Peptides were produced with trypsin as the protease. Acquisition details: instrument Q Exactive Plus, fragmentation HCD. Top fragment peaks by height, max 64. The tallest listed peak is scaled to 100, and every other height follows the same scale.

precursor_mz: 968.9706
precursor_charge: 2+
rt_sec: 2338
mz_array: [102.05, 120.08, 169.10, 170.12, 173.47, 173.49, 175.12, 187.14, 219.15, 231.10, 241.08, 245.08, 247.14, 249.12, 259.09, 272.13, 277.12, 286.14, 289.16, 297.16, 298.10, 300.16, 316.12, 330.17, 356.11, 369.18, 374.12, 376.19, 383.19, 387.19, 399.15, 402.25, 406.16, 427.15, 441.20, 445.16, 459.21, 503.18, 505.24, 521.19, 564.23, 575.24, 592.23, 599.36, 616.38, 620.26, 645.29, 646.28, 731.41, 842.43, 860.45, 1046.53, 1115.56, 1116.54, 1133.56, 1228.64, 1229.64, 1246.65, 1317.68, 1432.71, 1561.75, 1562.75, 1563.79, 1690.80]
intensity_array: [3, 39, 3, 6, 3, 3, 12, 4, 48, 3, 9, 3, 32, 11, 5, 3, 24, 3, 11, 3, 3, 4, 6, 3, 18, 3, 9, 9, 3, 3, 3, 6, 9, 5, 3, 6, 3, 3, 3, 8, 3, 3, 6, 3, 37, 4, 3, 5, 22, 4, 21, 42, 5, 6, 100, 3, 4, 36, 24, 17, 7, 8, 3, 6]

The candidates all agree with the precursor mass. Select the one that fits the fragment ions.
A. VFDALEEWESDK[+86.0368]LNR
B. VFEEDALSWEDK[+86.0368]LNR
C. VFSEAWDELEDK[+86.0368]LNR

Answer: B (VFEEDALSWEDK[+86.0368]LNR). In terms of matched b and y ions, the counts are 8 for A, 17 for B and 8 for C.

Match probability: 90%
Peak identities:
| m/z | ion |
|---|---|
| 102.05 | E immonium |
| 120.08 | F immonium |
| 175.12 | y1 |
| 219.15 | a2 |
| 231.10 | int EE-CO |
| 241.08 | int EE-H2O |
| 245.08 | int ED |
| 247.14 | b2 |
| 249.12 | int FE-CO |
| 259.09 | int EE |
| 272.13 | y2-NH3 |
| 277.12 | int FE |
| 289.16 | y2 |
| 298.10 | int EDA-H2O |
| 300.16 | int DAL |
| 316.12 | int EDA |
| 330.17 | int DK[+86.0368] |
| 356.11 | int EED-H2O |
| 374.12 | int EED |
| 376.19 | b3 |
| 387.19 | int DALS |
| 402.25 | y3 |
| 406.16 | int FEE |
| 441.20 | int EDK[+86.0368]-H2O |
| 445.16 | int EEDA |
| 459.21 | int EDK[+86.0368] |
| 505.24 | b4 |
| 521.19 | int FEED |
| 599.36 | y4-NH3 |
| 616.38 | y4 |
| 620.26 | b5 |
| 645.29 | int WEDK[+86.0368] |
| 731.41 | y5 |
| 842.43 | y6-H2O |
| 860.45 | y6 |
| 1046.53 | y7 |
| 1115.56 | y8-H2O |
| 1116.54 | y8-NH3 |
| 1133.56 | y8 |
| 1228.64 | y9-H2O |
| 1229.64 | y9-H2O M+1 |
| 1246.65 | y9 |
| 1317.68 | y10 |
| 1432.71 | y11 |
| 1561.75 | y12 |
| 1562.75 | y12 M+1 |
| 1690.80 | y13 |